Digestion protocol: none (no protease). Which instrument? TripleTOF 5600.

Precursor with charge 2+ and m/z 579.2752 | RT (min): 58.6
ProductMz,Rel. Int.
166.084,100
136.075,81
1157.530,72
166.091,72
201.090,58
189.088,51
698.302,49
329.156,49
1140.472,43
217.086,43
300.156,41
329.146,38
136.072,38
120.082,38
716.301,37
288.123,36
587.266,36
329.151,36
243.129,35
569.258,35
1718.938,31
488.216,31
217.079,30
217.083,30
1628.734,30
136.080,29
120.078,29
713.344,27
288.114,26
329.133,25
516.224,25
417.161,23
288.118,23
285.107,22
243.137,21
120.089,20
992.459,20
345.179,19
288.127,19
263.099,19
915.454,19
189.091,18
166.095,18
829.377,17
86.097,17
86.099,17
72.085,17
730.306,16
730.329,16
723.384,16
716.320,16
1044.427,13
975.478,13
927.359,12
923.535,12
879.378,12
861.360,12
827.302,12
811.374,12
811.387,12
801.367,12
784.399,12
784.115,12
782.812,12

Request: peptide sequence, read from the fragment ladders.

Precursor m/z 579.2752 at 2+ works out to 1156.536 Da neutral mass.

b ions in order from the N-terminus, measured from a proton (1.007):
b2 217.083: +216.076 = maybe C + L/I, or D + T, or E + S; order not shown
b3 288.118: +71.035 = A
b4 417.161: +129.043 = E
b5 516.224: +99.063 = V
b6 587.266: +71.042 = A
b7 716.301: +129.035 = E
b9 992.459: +276.158 = maybe L/I + Y; order not shown
Last b ion to MH+ minus water: 147.07 = F

What the steps support is (216.076 Da)AEVAE(276.158 Da)F; they leave the rest open.

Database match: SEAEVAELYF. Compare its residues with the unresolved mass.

SE weighs 216.075, for the gap of 216.076.
LY weighs 276.147, for the gap of 276.158.
Total: 1156.529 Da calculated, 1156.536 Da from the precursor.

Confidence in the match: high
Assignments:
  86.097 imm L/I
  120.082 imm F
  136.075 imm Y
  166.084 y1
  189.088 a2
  217.083 b2
  288.118 b3
  300.156 int AEV
  329.151 y2
  417.161 b4
  516.224 b5
  569.258 b6-H2O
  587.266 b6
  698.302 b7-H2O
  716.301 b7
  723.384 y6-H2O
  811.387 b8-H2O
  992.459 b9
  1157.530 prec